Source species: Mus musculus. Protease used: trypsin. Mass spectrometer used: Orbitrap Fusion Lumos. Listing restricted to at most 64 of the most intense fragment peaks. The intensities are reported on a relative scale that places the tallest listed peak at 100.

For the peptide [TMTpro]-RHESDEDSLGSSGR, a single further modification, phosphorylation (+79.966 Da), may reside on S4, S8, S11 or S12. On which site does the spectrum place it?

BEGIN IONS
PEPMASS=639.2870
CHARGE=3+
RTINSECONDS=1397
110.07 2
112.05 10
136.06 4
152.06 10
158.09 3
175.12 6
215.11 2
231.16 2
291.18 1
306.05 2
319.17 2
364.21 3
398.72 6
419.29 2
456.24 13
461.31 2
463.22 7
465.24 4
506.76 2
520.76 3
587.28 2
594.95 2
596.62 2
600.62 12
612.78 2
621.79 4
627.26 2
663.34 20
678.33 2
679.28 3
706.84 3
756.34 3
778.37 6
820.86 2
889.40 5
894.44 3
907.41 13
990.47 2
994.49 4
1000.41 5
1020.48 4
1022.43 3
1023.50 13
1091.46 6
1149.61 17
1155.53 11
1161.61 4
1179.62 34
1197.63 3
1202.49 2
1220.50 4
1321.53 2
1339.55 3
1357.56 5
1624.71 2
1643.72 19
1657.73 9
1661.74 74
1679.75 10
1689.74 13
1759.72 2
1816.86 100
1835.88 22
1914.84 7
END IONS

The modified site is S4, giving [TMTpro]-RHES[Phospho]DEDSLGSSGR. It is S4, and not S8, that fits y_7 at 663.34, y_8 at 778.37 and y_9 at 907.41. The evidence from y_5 at 463.22, y_7 at 663.34 and y_9 at 907.41 fits S4 and not S11. Ion evidence (y_5 at 463.22, y_7 at 663.34 and y_9 at 907.41) fits S4, not S12.

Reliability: high, 99%
Assignments:
- 110.07: imm H
- 158.09: y_1-NH3
- 175.12: y_1
- 215.11: y_2-NH3
- 231.16: b_1^2
- 291.18: b_2-NH3^2
- 319.17: y_3
- 364.21: b_3^2
- 398.72: b_4-H3PO4^2
- 456.24: b_5-H3PO4^2
- 461.31: b_1
- 463.22: y_5
- 520.76: b_6-H3PO4^2
- 621.79: b_8-H3PO4^2
- 627.26: b_7^2
- 663.34: y_7
- 678.33: b_9-H3PO4^2
- 679.28: y_13-H3PO4^2
- 706.84: b_10-H3PO4^2
- 778.37: y_8
- 889.40: y_9-H2O
- 907.41: y_9
- 1022.43: y_10
- 1091.46: y_11-H3PO4
- 1155.53: b_7-H3PO4
- 1220.50: y_12-H3PO4
- 1357.56: y_13-H3PO4